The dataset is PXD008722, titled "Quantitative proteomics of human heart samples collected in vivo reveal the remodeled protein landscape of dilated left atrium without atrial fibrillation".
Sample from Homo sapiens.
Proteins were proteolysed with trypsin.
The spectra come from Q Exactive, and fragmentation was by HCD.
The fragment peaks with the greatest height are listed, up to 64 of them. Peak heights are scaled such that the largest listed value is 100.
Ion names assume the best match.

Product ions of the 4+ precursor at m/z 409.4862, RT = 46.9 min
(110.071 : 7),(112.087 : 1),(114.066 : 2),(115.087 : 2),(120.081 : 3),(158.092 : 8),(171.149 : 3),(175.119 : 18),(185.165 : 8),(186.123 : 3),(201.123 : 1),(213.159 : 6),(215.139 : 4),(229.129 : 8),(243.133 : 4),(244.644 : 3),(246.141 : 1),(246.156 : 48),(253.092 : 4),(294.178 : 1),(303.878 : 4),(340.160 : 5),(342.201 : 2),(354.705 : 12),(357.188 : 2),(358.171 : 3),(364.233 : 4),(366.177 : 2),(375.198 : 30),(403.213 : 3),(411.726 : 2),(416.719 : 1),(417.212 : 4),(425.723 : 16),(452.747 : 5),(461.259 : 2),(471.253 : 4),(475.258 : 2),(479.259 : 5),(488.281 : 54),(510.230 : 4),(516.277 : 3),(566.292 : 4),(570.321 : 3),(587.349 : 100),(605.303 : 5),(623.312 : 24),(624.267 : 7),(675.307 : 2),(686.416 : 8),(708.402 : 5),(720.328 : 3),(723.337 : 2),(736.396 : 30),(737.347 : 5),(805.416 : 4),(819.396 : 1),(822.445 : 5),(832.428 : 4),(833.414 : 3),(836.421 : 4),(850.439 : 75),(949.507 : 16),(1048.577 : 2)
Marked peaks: 175.119 is y1 +R, 246.156 is y2 +A, 375.198 is y3 +E, 488.281 is y4 +L, 244.644 is y4^2+, 587.349 is y5 +V, 294.178 is y5^2+, 686.416 is y6 +V, 364.233 is b3 +LLH, 479.259 is b4 +D, 566.292 is b5 +S, 623.312 is b6 +G, 736.396 is b7 +L, 850.439 is b8 +N, 425.723 is b8^2+, 949.507 is b9 +V, 475.258 is b9^2+, 1048.577 is b10 +V, 158.092 is y1-17, 229.129 is y2-17, 357.188 is y3-18, 358.171 is y3-17, 471.253 is y4-17, 570.321 is y5-17, 605.303 is b6-18, 832.428 is b8-18, 833.414 is b8-17, 416.719 is b8-18^2+, 417.212 is b8-17^2+, 516.277 is b10-17^2+, 708.402 is a7, 822.445 is a8, 185.165 is int VL-28, 213.159 is int VL, 215.139 is int LE-28, 243.133 is int LE, 253.092 is int HD, 342.201 is int VLE, 366.177 is int LHD, 110.071 is H immonium, 112.087 is R-17 immonium
What it could be:
* LLHDSGLNVVVLEAR | 99%
Mods: none; Chemical formula: C72H123N21O22; Precursor error: +0.3 ppm; From protein: Amine oxidase [flavin-containing] B (MAOB, P27338); Residues: 22-36; Taxon: Homo sapiens; Precursor neutral mass: 1633.916 Da